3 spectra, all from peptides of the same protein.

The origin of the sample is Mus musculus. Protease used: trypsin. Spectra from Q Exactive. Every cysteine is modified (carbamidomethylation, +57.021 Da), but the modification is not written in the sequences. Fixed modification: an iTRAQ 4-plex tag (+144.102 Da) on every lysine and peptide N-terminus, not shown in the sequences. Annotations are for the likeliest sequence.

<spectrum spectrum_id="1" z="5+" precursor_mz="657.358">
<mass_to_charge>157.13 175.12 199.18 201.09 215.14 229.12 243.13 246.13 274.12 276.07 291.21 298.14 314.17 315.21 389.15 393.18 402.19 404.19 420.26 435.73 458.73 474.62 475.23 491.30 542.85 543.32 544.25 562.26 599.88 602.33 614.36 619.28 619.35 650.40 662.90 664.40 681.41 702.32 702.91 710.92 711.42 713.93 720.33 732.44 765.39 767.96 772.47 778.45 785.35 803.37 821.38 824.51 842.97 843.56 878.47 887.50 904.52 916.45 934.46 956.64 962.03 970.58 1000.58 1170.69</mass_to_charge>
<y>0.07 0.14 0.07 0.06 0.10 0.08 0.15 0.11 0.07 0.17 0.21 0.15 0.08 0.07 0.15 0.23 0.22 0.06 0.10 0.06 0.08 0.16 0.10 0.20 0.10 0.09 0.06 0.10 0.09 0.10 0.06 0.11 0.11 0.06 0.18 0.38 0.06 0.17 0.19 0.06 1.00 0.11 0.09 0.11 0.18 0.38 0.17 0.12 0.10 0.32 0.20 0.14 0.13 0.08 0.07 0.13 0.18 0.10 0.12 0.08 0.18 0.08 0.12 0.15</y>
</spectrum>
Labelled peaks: 175.12 (y1 +R) | 970.58 (y7) | 614.36 (y9 2+ +TR) | 662.90 (y10 2+ +P) | 711.42 (y11 2+ +P) | 474.62 (y11 3+) | 767.96 (y12 2+ +L) | 824.51 (y13 2+ +I) | 904.52 (y14 2+ +C) | 962.03 (y15 2+ +D) | 404.19 (b3 +DGS) | 475.23 (b4 +A) | 562.26 (b5 +S) | 619.28 (b6 +G) | 720.33 (b7 +T) | 821.38 (b8 +T) | 934.46 (b9 +L) | 702.91 (y11-NH3 2+) | 544.25 (b5-H2O) | 702.32 (b7-H2O) | 803.37 (b8-H2O) | 916.45 (b9-H2O) | 201.09 (int EA) | 215.14 (int TL) | 229.12 (int LD) | 243.13 (int LE) | 246.13 (int CI-CO) | 274.12 (int CI) | 276.07 (int DC) | 314.17 (int LEA) | 389.15 (int LDC)
Suggested sequence: DGSASGTTLLEALDCILPPTRPTDKPLR
How sure: confident, 99%

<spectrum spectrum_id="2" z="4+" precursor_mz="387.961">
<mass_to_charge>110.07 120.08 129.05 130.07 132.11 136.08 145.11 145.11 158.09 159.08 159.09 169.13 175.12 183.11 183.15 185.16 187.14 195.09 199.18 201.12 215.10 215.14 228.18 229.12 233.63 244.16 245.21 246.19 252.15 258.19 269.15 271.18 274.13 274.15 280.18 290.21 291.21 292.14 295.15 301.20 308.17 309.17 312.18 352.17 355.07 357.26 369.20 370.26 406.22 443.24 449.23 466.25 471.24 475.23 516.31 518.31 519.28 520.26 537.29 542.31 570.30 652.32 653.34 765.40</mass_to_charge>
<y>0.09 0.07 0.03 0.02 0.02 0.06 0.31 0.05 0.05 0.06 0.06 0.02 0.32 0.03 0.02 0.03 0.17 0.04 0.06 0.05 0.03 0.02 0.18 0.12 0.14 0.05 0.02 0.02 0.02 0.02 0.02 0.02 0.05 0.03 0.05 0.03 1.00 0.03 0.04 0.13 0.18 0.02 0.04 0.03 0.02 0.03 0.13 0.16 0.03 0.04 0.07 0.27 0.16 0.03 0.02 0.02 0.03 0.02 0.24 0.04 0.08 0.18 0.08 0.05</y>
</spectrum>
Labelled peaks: 175.12 (y1 +R) | 312.18 (y2 +H) | 369.20 (y3 +G) | 466.25 (y4 +P) | 233.63 (y4 2+) | 537.29 (y5 +A) | 269.15 (y5 2+) | 652.32 (y6 +D) | 765.40 (y7 +I) | 308.17 (b1 +Y) | 471.24 (b2 +Y) | 570.30 (b3 +V) | 158.09 (y1-NH3) | 295.15 (y2-NH3) | 352.17 (y3-NH3) | 449.23 (y4-NH3) | 520.26 (y5-NH3) | 653.34 (b4-H2O) | 280.18 (a1) | 443.24 (a2) | 542.31 (a3) | 183.11 (int VT-H2O) | 187.14 (int TI-CO) | 195.09 (int GH) | 201.12 (int VT) | 215.14 (int TI) | 229.12 (int ID) | 292.14 (int PGH) | 110.07 (imm H) | 136.08 (imm Y) | 145.11 (cleaved tag)
Suggested sequence: YYVTIIDAPGHR
How sure: confident, 99%

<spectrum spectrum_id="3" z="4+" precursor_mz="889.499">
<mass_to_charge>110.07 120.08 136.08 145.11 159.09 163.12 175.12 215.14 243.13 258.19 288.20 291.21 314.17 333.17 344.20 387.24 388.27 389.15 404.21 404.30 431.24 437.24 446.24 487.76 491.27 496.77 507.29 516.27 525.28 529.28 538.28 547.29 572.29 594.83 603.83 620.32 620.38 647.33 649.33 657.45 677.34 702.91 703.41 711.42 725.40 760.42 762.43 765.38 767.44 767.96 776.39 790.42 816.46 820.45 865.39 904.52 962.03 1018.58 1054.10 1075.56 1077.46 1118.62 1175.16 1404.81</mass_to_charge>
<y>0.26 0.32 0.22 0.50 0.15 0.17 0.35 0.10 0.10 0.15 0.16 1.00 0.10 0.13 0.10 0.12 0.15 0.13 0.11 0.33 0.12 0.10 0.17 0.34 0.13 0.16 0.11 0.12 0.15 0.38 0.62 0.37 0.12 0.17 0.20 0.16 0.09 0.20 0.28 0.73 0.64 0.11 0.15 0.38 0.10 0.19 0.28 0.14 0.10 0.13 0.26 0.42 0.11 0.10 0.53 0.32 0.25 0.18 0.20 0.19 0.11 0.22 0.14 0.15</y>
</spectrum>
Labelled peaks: 175.12 (y1 +R) | 288.20 (y2 +L) | 657.45 (y4 +KP) | 711.42 (y11 2+) | 767.96 (y12 2+ +L) | 904.52 (y14 2+ +CI) | 962.03 (y15 2+ +D) | 1018.58 (y16 2+ +L) | 1054.10 (y17 2+ +A) | 1118.62 (y18 2+ +E) | 1175.16 (y19 2+ +L) | 446.24 (b7 2+) | 496.77 (b8 2+ +T) | 547.29 (b9 2+ +T) | 603.83 (b10 2+ +L) | 760.42 (b13 2+ +LEA) | 1404.81 (y11-NH3) | 702.91 (y11-NH3 2+) | 437.24 (b7-H2O 2+) | 487.76 (b8-H2O 2+) | 1075.56 (b9-H2O) | 538.28 (b9-H2O 2+) | 594.83 (b10-H2O 2+) | 215.14 (int TL) | 243.13 (int LE) | 314.17 (int LEA) | 389.15 (int LDC) | 145.11 (cleaved tag) | 703.41 (y11-NH3 2+ 13C)
Suggested sequence: KDGSASGTTLLEALDCILPPTRPTDKPLR
How sure: fairly confident, 90%

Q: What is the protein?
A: Elongation factor 1-alpha 1 (Eef1a1, P10126).

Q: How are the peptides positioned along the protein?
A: YYVTIIDAPGHR (85-96), KDGSASGTTLLEALDCILPPTRPTDKPLR (219-247), DGSASGTTLLEALDCILPPTRPTDKPLR (220-247).

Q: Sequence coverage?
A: 41/462 residues (9%).